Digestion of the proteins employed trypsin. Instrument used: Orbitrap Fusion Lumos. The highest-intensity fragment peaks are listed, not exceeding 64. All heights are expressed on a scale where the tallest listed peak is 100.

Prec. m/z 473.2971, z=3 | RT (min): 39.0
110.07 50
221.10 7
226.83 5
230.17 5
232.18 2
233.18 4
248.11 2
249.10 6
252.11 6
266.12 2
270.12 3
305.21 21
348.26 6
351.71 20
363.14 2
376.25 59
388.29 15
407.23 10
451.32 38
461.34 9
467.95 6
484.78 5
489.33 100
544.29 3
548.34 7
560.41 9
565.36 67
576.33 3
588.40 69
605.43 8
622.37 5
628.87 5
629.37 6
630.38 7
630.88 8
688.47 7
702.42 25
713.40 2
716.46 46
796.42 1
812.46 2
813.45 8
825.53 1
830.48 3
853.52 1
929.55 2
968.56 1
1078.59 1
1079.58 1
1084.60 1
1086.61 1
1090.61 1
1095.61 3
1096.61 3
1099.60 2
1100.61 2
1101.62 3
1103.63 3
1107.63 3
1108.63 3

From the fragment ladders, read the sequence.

Precursor m/z = 473.2971, charge = 3+, neutral mass = 1416.869 Da.

y series, read from the C-terminus, starting from water plus a proton (19.018):
y1 451.32: +432.30 = K(+304.21)
y2 565.36: +114.04 = N
y3 702.42: +137.06 = H
y4 830.48: +128.06 = Q
y5 929.55: +99.07 = V
Taking the last y ion from MH+ leaves 488.33 = maybe A + L/I, after taking off the terminal +304.21; order not shown

The b-ion series, read from the N-terminus, with a start of 1.007 (one proton):
b1 376.25: +375.24 = A with the terminal +304.21
b2 489.33: +113.08 = L/I
b3 588.40: +99.07 = V
b4 716.46: +128.06 = Q
b5 853.52: +137.06 = H
The whole peptide (MH+ - H2O) lies 546.35 above the last b ion, matching maybe K(+304.21) + N; order not shown

The matched peptide reads [TMTpro]-ALVQHNK[TMTpro] and has a calculated mass of 1416.870 Da. Caveat: nothing in these steps tells L from I.

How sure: firm
Fragment annotation: Imm-H = 110.07, internal-HN = 252.11, internal-QH = 266.12, whole tag = 305.21, a1 = 348.26, y3²⁺ = 351.71, b1 = 376.25, y4-NH3²⁺ = 407.23, y1 = 451.32, a2 = 461.34, b2 = 489.33, y2-NH3 = 548.34, a3 = 560.41, y2 = 565.36, b3 = 588.40, a4 = 688.47, y3 = 702.42, b4 = 716.46, y4-NH3 = 813.45, a5 = 825.53, y4 = 830.48, b5 = 853.52, y5 = 929.55